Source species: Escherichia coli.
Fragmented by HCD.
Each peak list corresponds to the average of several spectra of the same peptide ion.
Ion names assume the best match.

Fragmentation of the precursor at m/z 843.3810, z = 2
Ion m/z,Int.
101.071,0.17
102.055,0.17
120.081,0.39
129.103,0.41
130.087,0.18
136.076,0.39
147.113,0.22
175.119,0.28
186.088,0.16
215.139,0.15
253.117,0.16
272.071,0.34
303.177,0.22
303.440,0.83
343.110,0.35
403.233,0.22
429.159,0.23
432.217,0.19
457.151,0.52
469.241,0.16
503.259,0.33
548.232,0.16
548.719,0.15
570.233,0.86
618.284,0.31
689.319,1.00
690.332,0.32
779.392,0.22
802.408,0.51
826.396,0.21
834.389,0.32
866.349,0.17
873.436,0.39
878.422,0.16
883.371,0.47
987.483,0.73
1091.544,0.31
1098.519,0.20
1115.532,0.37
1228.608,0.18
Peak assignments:
  175.119 y1 +R
  303.177 y2 +Q
  432.217 y3 +E
  503.259 y4 +A
  618.284 y5 +D
  689.319 y6 +A
  802.408 y7 +I
  873.436 y8 +A
  987.483 y9 +N
  1115.532 y10 +Q
  1228.608 y11 +L
  272.071 b2 +Q(-17.03)C(+57.02)
  343.110 b3 +A
  1098.519 y10-NH3
  866.349 b8-H2O
  834.389 precursor-H2O++
  186.088 int(NA)
  101.071 immonium Q
  102.055 immonium E
  690.332 y6 M+1
Top hit: Q(-17.03)C(+57.02)AN(+0.98)LQNAIADAEQR (prob. 99%)
PTMs: cyclisation to pyroglutamate on Q1, carbamidomethylation on C2 and deamidation on N4 | Formula: C67H108N22O27S | Explained intensity: 51% | Cleavages seen: 13 of 14 | Order not fixed by the main ion series: Q1-C2